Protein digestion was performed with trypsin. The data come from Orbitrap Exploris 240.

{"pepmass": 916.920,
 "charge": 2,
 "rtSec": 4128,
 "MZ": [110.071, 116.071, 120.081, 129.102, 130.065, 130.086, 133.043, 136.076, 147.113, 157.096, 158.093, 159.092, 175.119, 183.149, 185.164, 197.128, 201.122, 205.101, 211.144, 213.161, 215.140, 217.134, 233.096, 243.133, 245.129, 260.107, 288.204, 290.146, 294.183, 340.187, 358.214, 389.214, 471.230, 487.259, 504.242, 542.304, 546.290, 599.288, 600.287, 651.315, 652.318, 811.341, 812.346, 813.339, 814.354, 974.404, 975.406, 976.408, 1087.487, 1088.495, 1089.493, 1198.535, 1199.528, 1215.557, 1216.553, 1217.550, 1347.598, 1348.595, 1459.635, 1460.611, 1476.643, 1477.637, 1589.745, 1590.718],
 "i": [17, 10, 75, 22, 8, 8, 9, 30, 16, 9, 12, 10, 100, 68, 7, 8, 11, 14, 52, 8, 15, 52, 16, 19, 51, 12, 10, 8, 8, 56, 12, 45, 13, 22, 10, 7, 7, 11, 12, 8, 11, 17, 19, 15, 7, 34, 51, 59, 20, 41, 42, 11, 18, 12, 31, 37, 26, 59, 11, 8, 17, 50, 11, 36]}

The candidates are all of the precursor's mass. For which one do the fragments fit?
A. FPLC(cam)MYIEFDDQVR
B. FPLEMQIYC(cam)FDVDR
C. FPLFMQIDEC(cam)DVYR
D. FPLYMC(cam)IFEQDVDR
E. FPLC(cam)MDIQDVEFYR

Option B, FPLEMQIYC(cam)FDVDR. Matching b and y ions: 4 for A, 12 for B, 3 for C, 8 for D and 4 for E.

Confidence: secure, 99%
Matched peaks:
y1 175.12
Imm-F 120.08
internal PLE 340.19
a2 217.13
b2 245.13
y3 389.21
y7 974.40
Imm-Y 136.08
b4 487.26
y8 1087.49
y6 811.34
internal PLEM 471.23
y9 1215.56
b5-H2O 600.29
y1-NH3 158.09
b3 358.21
internal PLEMQ 599.29
y4 504.24
Imm-C(cam) 133.04
y5 651.32
y2 290.15